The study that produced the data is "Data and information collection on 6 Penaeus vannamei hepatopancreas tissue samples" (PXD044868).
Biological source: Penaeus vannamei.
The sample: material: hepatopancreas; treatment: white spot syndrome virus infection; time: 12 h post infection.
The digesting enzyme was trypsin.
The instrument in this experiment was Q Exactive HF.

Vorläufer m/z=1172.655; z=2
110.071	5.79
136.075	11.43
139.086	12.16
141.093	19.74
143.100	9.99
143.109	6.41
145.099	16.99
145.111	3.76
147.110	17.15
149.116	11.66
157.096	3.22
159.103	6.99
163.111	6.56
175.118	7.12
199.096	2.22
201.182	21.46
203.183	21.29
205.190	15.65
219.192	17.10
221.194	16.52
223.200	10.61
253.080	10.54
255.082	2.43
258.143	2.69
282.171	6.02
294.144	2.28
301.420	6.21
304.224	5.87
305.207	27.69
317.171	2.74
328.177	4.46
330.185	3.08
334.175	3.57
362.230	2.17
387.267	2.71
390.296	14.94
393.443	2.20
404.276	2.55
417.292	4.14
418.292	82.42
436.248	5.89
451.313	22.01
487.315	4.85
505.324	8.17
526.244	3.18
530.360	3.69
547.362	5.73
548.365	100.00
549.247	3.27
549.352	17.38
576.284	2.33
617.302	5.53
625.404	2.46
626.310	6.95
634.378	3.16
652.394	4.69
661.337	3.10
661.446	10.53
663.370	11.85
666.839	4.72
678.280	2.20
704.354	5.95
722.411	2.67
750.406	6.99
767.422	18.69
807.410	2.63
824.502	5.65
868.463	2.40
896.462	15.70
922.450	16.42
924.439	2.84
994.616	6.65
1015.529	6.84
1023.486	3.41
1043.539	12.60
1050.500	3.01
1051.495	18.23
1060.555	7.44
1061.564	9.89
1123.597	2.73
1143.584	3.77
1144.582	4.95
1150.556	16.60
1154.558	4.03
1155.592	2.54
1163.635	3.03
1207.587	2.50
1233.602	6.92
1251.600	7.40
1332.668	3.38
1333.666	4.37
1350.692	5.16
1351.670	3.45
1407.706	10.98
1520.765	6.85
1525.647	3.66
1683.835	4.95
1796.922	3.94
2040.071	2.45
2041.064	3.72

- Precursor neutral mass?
  From (m/z − 1.00728) × 2 we get 2343.295 Da.

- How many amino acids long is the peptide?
  Residues: 16.

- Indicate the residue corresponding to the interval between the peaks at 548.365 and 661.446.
  Taking the difference yields 113.081, in agreement with leucine or isoleucine (L/I), residue mass 113.084.

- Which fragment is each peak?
  451.31 (y1 +K(itraq8)), 548.37 (y2 +P), 661.45 (y3 +L), 824.50 (y4 +Y), 994.62 (y6 +GL), 418.29 (b1 +(itraq8)-I), 663.37 (b3 +MN), 750.41 (b4 +S), 922.45 (b6 +GD), 1051.50 (b7 +E), 1150.56 (b8 +V), 1251.60 (b9 +T), 1350.69 (b10 +V), 1407.71 (b11 +G), 1520.77 (b12 +L), 1683.84 (b13 +Y), 1796.92 (b14 +L), 1233.60 (b9-H2O), 1332.67 (b10-H2O), 1333.67 (b10-NH3), 390.30 (a1), 722.41 (a4), 1163.64 (parent-H2O++), 157.10 (internal-VG), 258.14 (internal-TVG), 334.18 (internal-GLY), 136.08 (imm Y), 305.21 (intact tag)

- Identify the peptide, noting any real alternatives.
  (itraq8)-IMNSGDEVTVGLYLPK(itraq8) [firm, 99%]

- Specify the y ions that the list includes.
  y1, y2, y3, y4 and y6.

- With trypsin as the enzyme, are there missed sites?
  No missed cleavages.

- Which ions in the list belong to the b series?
  b1, b3, b4, b6, b7, b8, b9, b10, b11, b12, b13 and b14.